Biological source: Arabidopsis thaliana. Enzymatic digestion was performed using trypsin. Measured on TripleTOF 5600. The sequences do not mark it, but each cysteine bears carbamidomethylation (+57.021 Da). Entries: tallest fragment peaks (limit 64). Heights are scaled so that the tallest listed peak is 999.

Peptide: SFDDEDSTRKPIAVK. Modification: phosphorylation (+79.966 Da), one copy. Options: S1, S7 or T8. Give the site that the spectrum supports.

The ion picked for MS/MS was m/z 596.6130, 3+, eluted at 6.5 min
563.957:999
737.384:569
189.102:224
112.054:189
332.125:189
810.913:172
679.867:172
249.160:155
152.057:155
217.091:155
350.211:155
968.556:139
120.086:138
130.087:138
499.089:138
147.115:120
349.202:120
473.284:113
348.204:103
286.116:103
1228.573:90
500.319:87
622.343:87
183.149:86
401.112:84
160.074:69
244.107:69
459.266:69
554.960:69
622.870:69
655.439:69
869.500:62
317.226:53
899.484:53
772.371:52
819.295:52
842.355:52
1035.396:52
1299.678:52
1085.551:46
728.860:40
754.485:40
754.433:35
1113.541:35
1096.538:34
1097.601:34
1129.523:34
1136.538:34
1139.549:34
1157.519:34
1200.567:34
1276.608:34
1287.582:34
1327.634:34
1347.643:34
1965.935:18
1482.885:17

It is on S1, making the peptide S[Phospho]FDDEDSTRKPIAVK. S1, not S7, is consistent with y12²⁺ at 679.867, y13²⁺ at 737.384 and y14²⁺ at 810.913. Checked against y12²⁺ at 679.867, y13²⁺ at 737.384 and y14²⁺ at 810.913: S1 fits, no fit for T8.

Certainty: 0.99
Explained peaks: 147.115 (y1) | 655.439 (y6) | 500.319 (y9²⁺) | 622.343 (y11²⁺) | 679.867 (y12²⁺) | 737.384 (y13²⁺) | 810.913 (y14²⁺) | 130.087 (y1-NH3) | 728.860 (y13-NH3²⁺) | 332.125 (b3-H3PO4) | 1035.396 (b9-H3PO4) | 772.371 (b14-H3PO4²⁺) | 563.957 (p-H3PO4³⁺) | 473.284 (internal STRK)